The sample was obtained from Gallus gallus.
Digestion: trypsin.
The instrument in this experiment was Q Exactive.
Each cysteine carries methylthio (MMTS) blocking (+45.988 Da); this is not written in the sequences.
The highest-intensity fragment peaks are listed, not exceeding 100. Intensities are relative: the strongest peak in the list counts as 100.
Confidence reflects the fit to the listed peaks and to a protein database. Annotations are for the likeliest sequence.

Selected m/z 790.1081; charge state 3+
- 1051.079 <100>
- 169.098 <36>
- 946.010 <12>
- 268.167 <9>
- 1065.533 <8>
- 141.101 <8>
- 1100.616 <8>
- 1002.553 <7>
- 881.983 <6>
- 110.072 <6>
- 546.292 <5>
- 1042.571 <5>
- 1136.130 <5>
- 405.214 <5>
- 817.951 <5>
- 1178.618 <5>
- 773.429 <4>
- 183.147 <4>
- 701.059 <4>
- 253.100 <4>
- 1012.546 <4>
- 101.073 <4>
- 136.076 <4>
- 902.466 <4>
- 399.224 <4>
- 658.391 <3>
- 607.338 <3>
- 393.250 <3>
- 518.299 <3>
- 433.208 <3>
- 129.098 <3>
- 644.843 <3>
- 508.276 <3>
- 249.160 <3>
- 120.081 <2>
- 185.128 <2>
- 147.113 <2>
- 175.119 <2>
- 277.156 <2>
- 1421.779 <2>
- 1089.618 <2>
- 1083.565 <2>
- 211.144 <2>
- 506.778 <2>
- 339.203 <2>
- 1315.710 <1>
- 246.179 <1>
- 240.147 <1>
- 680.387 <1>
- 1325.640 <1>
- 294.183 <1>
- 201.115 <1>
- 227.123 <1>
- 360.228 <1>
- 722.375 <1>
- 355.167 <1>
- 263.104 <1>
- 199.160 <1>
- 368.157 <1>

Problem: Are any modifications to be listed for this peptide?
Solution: None to report.

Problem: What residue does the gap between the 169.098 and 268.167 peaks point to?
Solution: The difference is 99.069, which corresponds to valine (V), residue mass 99.068.

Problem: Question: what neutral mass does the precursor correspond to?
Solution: M = (m/z − 1.00728) × 3 = 2367.302 Da.

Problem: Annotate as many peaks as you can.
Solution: 175.119 [y1 +R]; 658.391 [y6]; 1012.546 [y9 +PEQ]; 506.778 [y9++]; 1083.565 [y10 +A]; 1421.779 [y13 +PLQ]; 817.951 [y15++ +GR]; 881.983 [y16++ +Q]; 946.010 [y17++ +Q]; 1002.553 [y18++ +I]; 1051.079 [y19++ +P]; 701.059 [y19+++]; 1100.616 [y20++ +V]; 1136.130 [y21++ +A]; 169.098 [b2 +PA]; 268.167 [b3 +V]; 1042.571 [y19-NH3++]; 773.429 [b8-H2O]; 141.101 [a2]; 211.144 [int(PI)]; 339.203 [int(PIQ)]; 680.387 [int(PIQQGR)]

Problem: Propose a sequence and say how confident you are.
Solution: PAVPIQQGRPLQAPEQPVISSR
Conf.: confident, 99%
Not ruled out: nothing close